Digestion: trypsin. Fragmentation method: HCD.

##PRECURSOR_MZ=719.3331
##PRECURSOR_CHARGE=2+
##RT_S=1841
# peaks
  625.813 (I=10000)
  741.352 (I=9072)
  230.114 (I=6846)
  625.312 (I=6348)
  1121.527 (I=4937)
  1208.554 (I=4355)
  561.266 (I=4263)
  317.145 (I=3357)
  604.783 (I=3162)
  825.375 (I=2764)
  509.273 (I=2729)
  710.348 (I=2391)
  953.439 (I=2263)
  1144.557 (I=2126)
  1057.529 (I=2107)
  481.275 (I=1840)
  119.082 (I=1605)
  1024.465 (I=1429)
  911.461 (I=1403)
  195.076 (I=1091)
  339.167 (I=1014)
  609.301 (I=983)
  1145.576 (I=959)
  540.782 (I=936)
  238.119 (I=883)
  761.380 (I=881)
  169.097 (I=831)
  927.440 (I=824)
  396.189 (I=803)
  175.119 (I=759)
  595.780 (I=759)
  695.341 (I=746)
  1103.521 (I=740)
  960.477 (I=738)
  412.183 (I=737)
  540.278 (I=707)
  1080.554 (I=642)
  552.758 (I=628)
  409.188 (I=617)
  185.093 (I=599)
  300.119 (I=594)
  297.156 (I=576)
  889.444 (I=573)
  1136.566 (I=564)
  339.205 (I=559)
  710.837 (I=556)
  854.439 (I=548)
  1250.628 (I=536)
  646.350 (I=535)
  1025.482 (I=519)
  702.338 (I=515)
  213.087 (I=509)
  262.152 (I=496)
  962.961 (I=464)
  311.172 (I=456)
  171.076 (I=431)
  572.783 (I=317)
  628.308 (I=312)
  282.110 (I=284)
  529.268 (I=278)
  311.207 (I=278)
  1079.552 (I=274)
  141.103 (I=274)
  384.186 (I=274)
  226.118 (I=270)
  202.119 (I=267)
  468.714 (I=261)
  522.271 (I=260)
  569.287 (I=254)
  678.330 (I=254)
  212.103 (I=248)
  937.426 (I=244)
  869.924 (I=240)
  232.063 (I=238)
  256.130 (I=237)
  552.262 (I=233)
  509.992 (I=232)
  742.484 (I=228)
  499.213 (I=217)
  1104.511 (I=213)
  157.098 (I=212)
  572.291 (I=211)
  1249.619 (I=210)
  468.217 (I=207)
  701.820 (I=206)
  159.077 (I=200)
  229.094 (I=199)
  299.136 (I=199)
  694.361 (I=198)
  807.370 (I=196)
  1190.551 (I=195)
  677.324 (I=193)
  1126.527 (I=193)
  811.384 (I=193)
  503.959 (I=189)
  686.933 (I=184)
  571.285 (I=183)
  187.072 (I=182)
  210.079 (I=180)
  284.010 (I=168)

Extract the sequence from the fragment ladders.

The precursor's neutral mass is 1436.652 Da, given m/z 719.3331 and charge 2+.

Stepping through the y ions from the C-terminus, beginning from water plus a proton (19.018):
y1 175.119: +156.101 = R
y2 262.152: +87.033 = S
y3 409.188: +147.036 = M(+15.99)
y4 522.271: +113.083 = L/I
y5 609.301: +87.030 = S
y6 710.348: +101.047 = T
y7 825.375: +115.027 = D
y8 953.439: +128.064 = Q
y9 1024.465: +71.026 = A
y10 1121.527: +97.062 = P
y11 1208.554: +87.027 = S
From the end of the y ladder to the whole peptide (MH+): 229.10 = a gap (could be Q + T, in either order)

Reading from the N-terminal end, the b series starts at a proton (1.007):
b2 230.114: +229.107 = a gap (could be Q + T, in either order)
b3 317.145: +87.031 = S

So far the sequence reads <229.107>SPAQDTSLM(+15.99)SR, with masses in place of the unread parts. Any L could be I.

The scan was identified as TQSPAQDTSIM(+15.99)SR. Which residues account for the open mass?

- TQ: calculated 229.106, observed 229.107
Peptide mass: 1436.657 Da (calculated).

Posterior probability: 0.99
Ion assignments: [(141.103, "int PA-CO"), (157.098, "int SP-CO"), (169.097, "int PA"), (175.119, "y1"), (185.093, "int SP"), (202.119, "a2"), (212.103, "b2-H2O"), (213.087, "b2-NH3"), (230.114, "b2"), (238.119, "int SPA-H2O"), (256.130, "int SPA"), (262.152, "y2"), (297.156, "int PAQ"), (299.136, "b3-H2O"), (300.119, "b3-NH3"), (317.145, "b3"), (384.186, "int QSPA"), (396.189, "b4-H2O"), (409.188, "y3"), (412.183, "int PAQD"), (468.714, "y8-NH3 2+"), (522.271, "y4"), (529.268, "y10-CH4SO 2+"), (552.262, "y10-H2O 2+"), (552.758, "y10-NH3 2+"), (561.266, "y10 2+"), (572.783, "y11-CH4SO 2+"), (595.780, "y11-H2O 2+"), (604.783, "y11 2+"), (609.301, "y5"), (646.350, "y6-CH4SO"), (710.348, "y6"), (761.380, "y7-CH4SO"), (807.370, "y7-H2O"), (825.375, "y7"), (889.444, "y8-CH4SO"), (953.439, "y8"), (960.477, "y9-CH4SO"), (1024.465, "y9"), (1057.529, "y10-CH4SO"), (1103.521, "y10-H2O"), (1104.511, "y10-NH3"), (1121.527, "y10"), (1144.557, "y11-CH4SO"), (1190.551, "y11-H2O"), (1208.554, "y11")]